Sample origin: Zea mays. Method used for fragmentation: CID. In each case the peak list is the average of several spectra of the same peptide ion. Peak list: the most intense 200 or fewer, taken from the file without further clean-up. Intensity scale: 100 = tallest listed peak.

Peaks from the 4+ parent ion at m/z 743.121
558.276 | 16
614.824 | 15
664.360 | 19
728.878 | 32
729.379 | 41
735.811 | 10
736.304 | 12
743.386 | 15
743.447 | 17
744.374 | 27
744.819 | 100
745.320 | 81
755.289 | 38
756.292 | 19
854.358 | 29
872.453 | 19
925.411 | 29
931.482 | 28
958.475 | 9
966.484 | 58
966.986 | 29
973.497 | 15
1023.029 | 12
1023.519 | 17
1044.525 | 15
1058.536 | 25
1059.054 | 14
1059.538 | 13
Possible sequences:
- AYDFSNGVAIGDGFVEVLAATQRPGTEGK (confidence 0.90)
Modifications: none | Formula: C131H201N35O44 | Calculated monoisotopic mass: 2968.4567 Da | Cleavages seen: 11 of 28
Fragment assignments:
y11++	558.276
y12++	614.824
y13++	664.360
y14++	728.878
y14++ isotope	729.379
b7+	755.289
b7+ isotope	756.292
b8+	854.358
y8+	872.453
b9+	925.411
y19++	966.484
y19++ isotope	966.986
y9+	973.497
y20++	1023.029
y20++ isotope	1023.519
y10+	1044.525
y21++	1058.536
y21++ isotope	1059.054
y21++ 2nd isotope	1059.538